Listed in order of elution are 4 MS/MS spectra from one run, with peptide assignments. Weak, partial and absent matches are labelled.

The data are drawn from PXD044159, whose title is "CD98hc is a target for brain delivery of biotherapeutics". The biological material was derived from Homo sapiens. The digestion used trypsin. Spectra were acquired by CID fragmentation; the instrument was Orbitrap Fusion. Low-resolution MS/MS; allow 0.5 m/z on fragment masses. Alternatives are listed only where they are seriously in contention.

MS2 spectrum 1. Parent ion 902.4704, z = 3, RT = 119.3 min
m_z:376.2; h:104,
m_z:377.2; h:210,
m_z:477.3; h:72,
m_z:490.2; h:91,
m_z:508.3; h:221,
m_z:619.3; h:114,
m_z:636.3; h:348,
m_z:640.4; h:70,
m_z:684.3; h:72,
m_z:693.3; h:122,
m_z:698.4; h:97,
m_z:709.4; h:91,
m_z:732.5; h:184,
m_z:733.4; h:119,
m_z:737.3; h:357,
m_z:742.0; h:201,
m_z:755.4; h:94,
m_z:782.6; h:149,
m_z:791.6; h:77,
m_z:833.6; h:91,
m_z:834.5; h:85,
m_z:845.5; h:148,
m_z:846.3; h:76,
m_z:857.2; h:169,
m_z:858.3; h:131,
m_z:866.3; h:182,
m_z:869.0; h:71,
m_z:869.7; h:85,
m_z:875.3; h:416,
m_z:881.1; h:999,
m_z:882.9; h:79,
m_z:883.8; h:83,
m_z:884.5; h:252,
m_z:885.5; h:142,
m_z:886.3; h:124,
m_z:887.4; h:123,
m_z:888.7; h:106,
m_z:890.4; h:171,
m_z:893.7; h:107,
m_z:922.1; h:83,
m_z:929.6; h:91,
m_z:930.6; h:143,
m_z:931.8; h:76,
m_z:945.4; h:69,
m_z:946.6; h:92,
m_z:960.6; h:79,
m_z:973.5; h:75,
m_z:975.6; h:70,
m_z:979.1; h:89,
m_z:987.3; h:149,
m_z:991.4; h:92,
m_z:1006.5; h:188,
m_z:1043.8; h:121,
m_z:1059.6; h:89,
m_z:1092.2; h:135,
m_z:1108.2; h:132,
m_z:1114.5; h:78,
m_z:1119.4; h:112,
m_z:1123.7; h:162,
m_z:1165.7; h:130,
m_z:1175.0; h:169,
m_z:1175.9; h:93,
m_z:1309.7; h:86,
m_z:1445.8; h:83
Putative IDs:
1. (+229.16)-QTWTVQNNGHSVMM(+15.99)LLENK(+229.16) as its M+1 isotope (85%)
2. (+229.16)-QTWTVQNNGHSVM(+15.99)MLLENK(+229.16) as its M+1 isotope (10%)
Modified residues: a TMT 6/10/11-plex tag on the N-terminus, oxidation on M14 and a TMT 6/10/11-plex tag on K19
Ions assigned (first sequence):
m_z:376.2; h:104; annotation:y1,
m_z:377.2; h:210; annotation:unassigned,
m_z:477.3; h:72; annotation:unassigned,
m_z:490.2; h:91; annotation:y2,
m_z:508.3; h:221; annotation:unassigned,
m_z:619.3; h:114; annotation:y3,
m_z:636.3; h:348; annotation:unassigned,
m_z:640.4; h:70; annotation:unassigned,
m_z:684.3; h:72; annotation:unassigned,
m_z:693.3; h:122; annotation:unassigned,
m_z:698.4; h:97; annotation:b10 2+,
m_z:709.4; h:91; annotation:unassigned,
m_z:732.5; h:184; annotation:y4,
m_z:733.4; h:119; annotation:unassigned,
m_z:737.3; h:357; annotation:unassigned,
m_z:742.0; h:201; annotation:b11 2+,
m_z:755.4; h:94; annotation:unassigned,
m_z:782.6; h:149; annotation:b12-H2O 2+,
m_z:791.6; h:77; annotation:b12 2+,
m_z:833.6; h:91; annotation:unassigned,
m_z:834.5; h:85; annotation:unassigned,
m_z:845.5; h:148; annotation:y5 or b5,
m_z:846.3; h:76; annotation:unassigned,
m_z:857.2; h:169; annotation:b13 2+,
m_z:858.3; h:131; annotation:unassigned,
m_z:866.3; h:182; annotation:unassigned,
m_z:869.0; h:71; annotation:unassigned,
m_z:869.7; h:85; annotation:unassigned,
m_z:875.3; h:416; annotation:unassigned,
m_z:881.1; h:999; annotation:unassigned,
m_z:882.9; h:79; annotation:unassigned,
m_z:883.8; h:83; annotation:unassigned,
m_z:884.5; h:252; annotation:unassigned,
m_z:885.5; h:142; annotation:unassigned,
m_z:886.3; h:124; annotation:unassigned,
m_z:887.4; h:123; annotation:unassigned,
m_z:888.7; h:106; annotation:unassigned,
m_z:890.4; h:171; annotation:unassigned,
m_z:893.7; h:107; annotation:unassigned,
m_z:922.1; h:83; annotation:unassigned,
m_z:929.6; h:91; annotation:unassigned,
m_z:930.6; h:143; annotation:b14 2+ or y14 2+,
m_z:931.8; h:76; annotation:unassigned,
m_z:945.4; h:69; annotation:a6,
m_z:946.6; h:92; annotation:unassigned,
m_z:960.6; h:79; annotation:unassigned,
m_z:973.5; h:75; annotation:b6,
m_z:975.6; h:70; annotation:y6-NH3,
m_z:979.1; h:89; annotation:unassigned,
m_z:987.3; h:149; annotation:b15 2+,
m_z:991.4; h:92; annotation:unassigned,
m_z:1006.5; h:188; annotation:unassigned,
m_z:1043.8; h:121; annotation:b16 2+,
m_z:1059.6; h:89; annotation:a7,
m_z:1092.2; h:135; annotation:unassigned,
m_z:1108.2; h:132; annotation:b17 2+,
m_z:1114.5; h:78; annotation:y17-H2O 2+,
m_z:1119.4; h:112; annotation:unassigned,
m_z:1123.7; h:162; annotation:y7 or y17 2+,
m_z:1165.7; h:130; annotation:unassigned,
m_z:1175.0; h:169; annotation:unassigned,
m_z:1175.9; h:93; annotation:unassigned,
m_z:1309.7; h:86; annotation:y9,
m_z:1445.8; h:83; annotation:unassigned

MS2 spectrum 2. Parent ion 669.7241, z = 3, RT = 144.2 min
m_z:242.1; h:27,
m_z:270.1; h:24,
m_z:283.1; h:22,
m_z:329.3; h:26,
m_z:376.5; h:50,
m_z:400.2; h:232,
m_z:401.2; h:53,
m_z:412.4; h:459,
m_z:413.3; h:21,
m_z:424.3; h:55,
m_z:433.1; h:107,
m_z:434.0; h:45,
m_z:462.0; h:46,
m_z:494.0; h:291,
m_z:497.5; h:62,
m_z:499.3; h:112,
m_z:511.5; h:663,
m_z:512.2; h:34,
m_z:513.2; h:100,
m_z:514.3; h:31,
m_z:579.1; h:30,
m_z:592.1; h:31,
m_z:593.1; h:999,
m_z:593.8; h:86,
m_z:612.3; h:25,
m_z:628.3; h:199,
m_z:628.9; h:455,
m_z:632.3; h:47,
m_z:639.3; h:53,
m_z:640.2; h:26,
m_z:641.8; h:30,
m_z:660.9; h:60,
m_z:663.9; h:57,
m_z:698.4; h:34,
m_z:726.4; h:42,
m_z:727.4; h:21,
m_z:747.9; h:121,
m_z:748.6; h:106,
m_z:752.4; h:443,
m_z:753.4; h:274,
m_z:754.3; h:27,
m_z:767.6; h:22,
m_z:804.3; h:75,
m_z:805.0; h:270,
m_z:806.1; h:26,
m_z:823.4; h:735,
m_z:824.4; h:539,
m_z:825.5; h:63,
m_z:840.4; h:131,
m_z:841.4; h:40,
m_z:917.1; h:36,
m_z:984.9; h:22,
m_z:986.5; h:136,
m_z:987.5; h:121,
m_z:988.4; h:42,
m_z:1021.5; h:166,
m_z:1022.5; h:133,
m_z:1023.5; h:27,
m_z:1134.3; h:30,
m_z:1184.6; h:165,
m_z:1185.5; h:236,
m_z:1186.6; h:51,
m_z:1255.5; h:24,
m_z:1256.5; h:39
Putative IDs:
1. (+229.16)-VPGVGLP(+15.99)GVYPGGVLPGAR (75%)
2. something else (25%)
Ions assigned:
m_z:242.1; h:27; annotation:unassigned,
m_z:270.1; h:24; annotation:unassigned,
m_z:283.1; h:22; annotation:unassigned,
m_z:329.3; h:26; annotation:unassigned,
m_z:376.5; h:50; annotation:unassigned,
m_z:400.2; h:232; annotation:y4,
m_z:401.2; h:53; annotation:y4 isotope,
m_z:412.4; h:459; annotation:y9 2+,
m_z:413.3; h:21; annotation:unassigned,
m_z:424.3; h:55; annotation:unassigned,
m_z:433.1; h:107; annotation:b7 2+,
m_z:434.0; h:45; annotation:unassigned,
m_z:462.0; h:46; annotation:unassigned,
m_z:494.0; h:291; annotation:y10 2+,
m_z:497.5; h:62; annotation:unassigned,
m_z:499.3; h:112; annotation:unassigned,
m_z:511.5; h:663; annotation:b9 2+,
m_z:512.2; h:34; annotation:unassigned,
m_z:513.2; h:100; annotation:y5,
m_z:514.3; h:31; annotation:y5 isotope,
m_z:579.1; h:30; annotation:unassigned,
m_z:592.1; h:31; annotation:unassigned,
m_z:593.1; h:999; annotation:b10 2+,
m_z:593.8; h:86; annotation:unassigned,
m_z:612.3; h:25; annotation:y6,
m_z:628.3; h:199; annotation:y13 2+,
m_z:628.9; h:455; annotation:unassigned,
m_z:632.3; h:47; annotation:b11-H2O 2+,
m_z:639.3; h:53; annotation:b5,
m_z:640.2; h:26; annotation:b5 isotope,
m_z:641.8; h:30; annotation:unassigned,
m_z:660.9; h:60; annotation:b12-H2O 2+,
m_z:663.9; h:57; annotation:unassigned,
m_z:698.4; h:34; annotation:b13 2+,
m_z:726.4; h:42; annotation:y8,
m_z:727.4; h:21; annotation:y8 isotope,
m_z:747.9; h:121; annotation:b14 2+,
m_z:748.6; h:106; annotation:unassigned,
m_z:752.4; h:443; annotation:b6,
m_z:753.4; h:274; annotation:b6 isotope,
m_z:754.3; h:27; annotation:unassigned,
m_z:767.6; h:22; annotation:unassigned,
m_z:804.3; h:75; annotation:b15 2+,
m_z:805.0; h:270; annotation:unassigned,
m_z:806.1; h:26; annotation:unassigned,
m_z:823.4; h:735; annotation:y9,
m_z:824.4; h:539; annotation:unassigned,
m_z:825.5; h:63; annotation:unassigned,
m_z:840.4; h:131; annotation:y18 2+,
m_z:841.4; h:40; annotation:unassigned,
m_z:917.1; h:36; annotation:b18 2+,
m_z:984.9; h:22; annotation:unassigned,
m_z:986.5; h:136; annotation:y10,
m_z:987.5; h:121; annotation:unassigned,
m_z:988.4; h:42; annotation:unassigned,
m_z:1021.5; h:166; annotation:b9,
m_z:1022.5; h:133; annotation:b9 isotope,
m_z:1023.5; h:27; annotation:unassigned,
m_z:1134.3; h:30; annotation:unassigned,
m_z:1184.6; h:165; annotation:b10,
m_z:1185.5; h:236; annotation:unassigned,
m_z:1186.6; h:51; annotation:unassigned,
m_z:1255.5; h:24; annotation:y13,
m_z:1256.5; h:39; annotation:unassigned

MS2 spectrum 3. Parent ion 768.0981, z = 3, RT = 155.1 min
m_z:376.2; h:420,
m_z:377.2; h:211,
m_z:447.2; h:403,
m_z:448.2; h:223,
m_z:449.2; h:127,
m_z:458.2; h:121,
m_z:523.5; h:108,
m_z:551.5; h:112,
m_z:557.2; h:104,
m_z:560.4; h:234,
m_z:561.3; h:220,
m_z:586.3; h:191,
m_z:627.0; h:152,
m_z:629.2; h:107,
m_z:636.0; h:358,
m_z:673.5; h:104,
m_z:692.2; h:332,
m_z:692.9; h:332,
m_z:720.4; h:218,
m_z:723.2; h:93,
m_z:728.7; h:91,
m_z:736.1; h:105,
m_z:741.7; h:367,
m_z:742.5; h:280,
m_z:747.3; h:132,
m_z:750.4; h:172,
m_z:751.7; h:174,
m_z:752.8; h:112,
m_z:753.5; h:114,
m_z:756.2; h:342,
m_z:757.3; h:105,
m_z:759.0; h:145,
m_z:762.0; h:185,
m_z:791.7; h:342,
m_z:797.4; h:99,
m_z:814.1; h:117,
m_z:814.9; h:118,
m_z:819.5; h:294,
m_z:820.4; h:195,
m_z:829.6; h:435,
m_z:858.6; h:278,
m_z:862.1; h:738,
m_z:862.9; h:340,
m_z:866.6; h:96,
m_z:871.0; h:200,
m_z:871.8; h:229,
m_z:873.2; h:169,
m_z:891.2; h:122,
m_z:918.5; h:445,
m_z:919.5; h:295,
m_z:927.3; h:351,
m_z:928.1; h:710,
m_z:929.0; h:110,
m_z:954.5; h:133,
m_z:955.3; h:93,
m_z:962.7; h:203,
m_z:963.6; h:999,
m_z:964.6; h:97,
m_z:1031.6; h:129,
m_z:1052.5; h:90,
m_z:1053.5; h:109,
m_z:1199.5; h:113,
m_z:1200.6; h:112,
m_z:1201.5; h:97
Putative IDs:
1. (+229.16)-LQDYPSLSHLVVYVPSVR as its M+1 isotope (85%)
2. something else (15%)
Modified residues: a TMT 6/10/11-plex tag on the N-terminus
Ions assigned:
m_z:376.2; h:420; annotation:unassigned,
m_z:377.2; h:211; annotation:unassigned,
m_z:447.2; h:403; annotation:unassigned,
m_z:448.2; h:223; annotation:unassigned,
m_z:449.2; h:127; annotation:unassigned,
m_z:458.2; h:121; annotation:y4,
m_z:523.5; h:108; annotation:unassigned,
m_z:551.5; h:112; annotation:unassigned,
m_z:557.2; h:104; annotation:y5,
m_z:560.4; h:234; annotation:unassigned,
m_z:561.3; h:220; annotation:unassigned,
m_z:586.3; h:191; annotation:b3,
m_z:627.0; h:152; annotation:b9-H2O 2+,
m_z:629.2; h:107; annotation:unassigned,
m_z:636.0; h:358; annotation:b9 2+,
m_z:673.5; h:104; annotation:unassigned,
m_z:692.2; h:332; annotation:b10 2+,
m_z:692.9; h:332; annotation:unassigned,
m_z:720.4; h:218; annotation:y6,
m_z:723.2; h:93; annotation:unassigned,
m_z:728.7; h:91; annotation:y13 2+,
m_z:736.1; h:105; annotation:unassigned,
m_z:741.7; h:367; annotation:b11 2+,
m_z:742.5; h:280; annotation:unassigned,
m_z:747.3; h:132; annotation:unassigned,
m_z:750.4; h:172; annotation:unassigned,
m_z:751.7; h:174; annotation:unassigned,
m_z:752.8; h:112; annotation:unassigned,
m_z:753.5; h:114; annotation:unassigned,
m_z:756.2; h:342; annotation:unassigned,
m_z:757.3; h:105; annotation:unassigned,
m_z:759.0; h:145; annotation:unassigned,
m_z:762.0; h:185; annotation:prec-H2O 3+,
m_z:791.7; h:342; annotation:b12 2+,
m_z:797.4; h:99; annotation:unassigned,
m_z:814.1; h:117; annotation:unassigned,
m_z:814.9; h:118; annotation:unassigned,
m_z:819.5; h:294; annotation:y7,
m_z:820.4; h:195; annotation:y7 isotope,
m_z:829.6; h:435; annotation:unassigned,
m_z:858.6; h:278; annotation:y15 2+,
m_z:862.1; h:738; annotation:unassigned,
m_z:862.9; h:340; annotation:unassigned,
m_z:866.6; h:96; annotation:unassigned,
m_z:871.0; h:200; annotation:unassigned,
m_z:871.8; h:229; annotation:unassigned,
m_z:873.2; h:169; annotation:b13 2+,
m_z:891.2; h:122; annotation:unassigned,
m_z:918.5; h:445; annotation:y8,
m_z:919.5; h:295; annotation:y8 isotope,
m_z:927.3; h:351; annotation:unassigned,
m_z:928.1; h:710; annotation:unassigned,
m_z:929.0; h:110; annotation:unassigned,
m_z:954.5; h:133; annotation:unassigned,
m_z:955.3; h:93; annotation:unassigned,
m_z:962.7; h:203; annotation:unassigned,
m_z:963.6; h:999; annotation:unassigned,
m_z:964.6; h:97; annotation:unassigned,
m_z:1031.6; h:129; annotation:y9,
m_z:1052.5; h:90; annotation:unassigned,
m_z:1053.5; h:109; annotation:unassigned,
m_z:1199.5; h:113; annotation:unassigned,
m_z:1200.6; h:112; annotation:unassigned,
m_z:1201.5; h:97; annotation:unassigned

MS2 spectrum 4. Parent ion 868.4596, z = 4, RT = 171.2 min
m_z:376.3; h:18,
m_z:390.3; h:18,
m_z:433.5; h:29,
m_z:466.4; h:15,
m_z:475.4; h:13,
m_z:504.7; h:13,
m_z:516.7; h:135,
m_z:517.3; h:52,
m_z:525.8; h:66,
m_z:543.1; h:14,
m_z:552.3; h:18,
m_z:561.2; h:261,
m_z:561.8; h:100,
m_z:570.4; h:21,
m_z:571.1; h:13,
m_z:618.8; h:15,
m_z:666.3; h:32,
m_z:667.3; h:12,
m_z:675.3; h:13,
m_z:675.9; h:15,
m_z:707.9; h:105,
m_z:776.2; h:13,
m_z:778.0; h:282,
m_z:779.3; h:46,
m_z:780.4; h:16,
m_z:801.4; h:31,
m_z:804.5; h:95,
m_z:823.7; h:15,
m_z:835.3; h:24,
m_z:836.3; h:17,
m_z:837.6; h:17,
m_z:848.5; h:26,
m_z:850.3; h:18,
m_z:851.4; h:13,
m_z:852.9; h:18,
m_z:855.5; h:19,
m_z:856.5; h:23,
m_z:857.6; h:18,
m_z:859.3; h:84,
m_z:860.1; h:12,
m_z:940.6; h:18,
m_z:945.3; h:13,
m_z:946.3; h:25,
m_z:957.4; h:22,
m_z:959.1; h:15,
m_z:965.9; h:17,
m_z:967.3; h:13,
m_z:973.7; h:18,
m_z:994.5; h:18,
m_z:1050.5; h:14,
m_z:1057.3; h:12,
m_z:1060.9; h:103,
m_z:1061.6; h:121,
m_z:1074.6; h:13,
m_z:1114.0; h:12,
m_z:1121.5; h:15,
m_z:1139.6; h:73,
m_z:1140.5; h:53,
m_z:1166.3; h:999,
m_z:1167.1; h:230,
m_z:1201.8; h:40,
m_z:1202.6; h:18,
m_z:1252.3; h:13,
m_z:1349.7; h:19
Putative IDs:
1. (+229.16)-SYWLSTTAPLPMMPVAEDEIK(+229.16)P(+15.99)YISR as its M+1 isotope (40%)
2. (+229.16)-SYWLSTTAPLPM(+15.99)MPVAEDEIK(+229.16)PYISR as its M+1 isotope (20%)
3. (+229.16)-SYWLSTTAPLPMM(+15.99)PVAEDEIK(+229.16)PYISR as its M+1 isotope (15%)
4. (+229.16)-SYWLSTTAPLP(+15.99)MMPVAEDEIK(+229.16)PYISR as its M+1 isotope (5%)
5. something else (20%)
Ions assigned (first sequence):
m_z:376.3; h:18; annotation:unassigned,
m_z:390.3; h:18; annotation:unassigned,
m_z:433.5; h:29; annotation:unassigned,
m_z:466.4; h:15; annotation:unassigned,
m_z:475.4; h:13; annotation:unassigned,
m_z:504.7; h:13; annotation:unassigned,
m_z:516.7; h:135; annotation:unassigned,
m_z:517.3; h:52; annotation:unassigned,
m_z:525.8; h:66; annotation:unassigned,
m_z:543.1; h:14; annotation:unassigned,
m_z:552.3; h:18; annotation:unassigned,
m_z:561.2; h:261; annotation:unassigned,
m_z:561.8; h:100; annotation:y7 2+,
m_z:570.4; h:21; annotation:b8 2+,
m_z:571.1; h:13; annotation:unassigned,
m_z:618.8; h:15; annotation:unassigned,
m_z:666.3; h:32; annotation:b3,
m_z:667.3; h:12; annotation:b3 isotope,
m_z:675.3; h:13; annotation:unassigned,
m_z:675.9; h:15; annotation:unassigned,
m_z:707.9; h:105; annotation:y16 3+,
m_z:776.2; h:13; annotation:unassigned,
m_z:778.0; h:282; annotation:y18 3+,
m_z:779.3; h:46; annotation:b4,
m_z:780.4; h:16; annotation:b4 isotope,
m_z:801.4; h:31; annotation:y19 3+,
m_z:804.5; h:95; annotation:unassigned,
m_z:823.7; h:15; annotation:unassigned,
m_z:835.3; h:24; annotation:y20 3+,
m_z:836.3; h:17; annotation:unassigned,
m_z:837.6; h:17; annotation:unassigned,
m_z:848.5; h:26; annotation:b5-H2O,
m_z:850.3; h:18; annotation:unassigned,
m_z:851.4; h:13; annotation:unassigned,
m_z:852.9; h:18; annotation:unassigned,
m_z:855.5; h:19; annotation:unassigned,
m_z:856.5; h:23; annotation:unassigned,
m_z:857.6; h:18; annotation:unassigned,
m_z:859.3; h:84; annotation:unassigned,
m_z:860.1; h:12; annotation:unassigned,
m_z:940.6; h:18; annotation:unassigned,
m_z:945.3; h:13; annotation:unassigned,
m_z:946.3; h:25; annotation:unassigned,
m_z:957.4; h:22; annotation:unassigned,
m_z:959.1; h:15; annotation:unassigned,
m_z:965.9; h:17; annotation:unassigned,
m_z:967.3; h:13; annotation:unassigned,
m_z:973.7; h:18; annotation:unassigned,
m_z:994.5; h:18; annotation:unassigned,
m_z:1050.5; h:14; annotation:unassigned,
m_z:1057.3; h:12; annotation:unassigned,
m_z:1060.9; h:103; annotation:y16 2+,
m_z:1061.6; h:121; annotation:unassigned,
m_z:1074.6; h:13; annotation:unassigned,
m_z:1114.0; h:12; annotation:unassigned,
m_z:1121.5; h:15; annotation:unassigned,
m_z:1139.6; h:73; annotation:b8,
m_z:1140.5; h:53; annotation:b8 isotope,
m_z:1166.3; h:999; annotation:y18 2+,
m_z:1167.1; h:230; annotation:unassigned,
m_z:1201.8; h:40; annotation:y19 2+,
m_z:1202.6; h:18; annotation:unassigned,
m_z:1252.3; h:13; annotation:unassigned,
m_z:1349.7; h:19; annotation:unassigned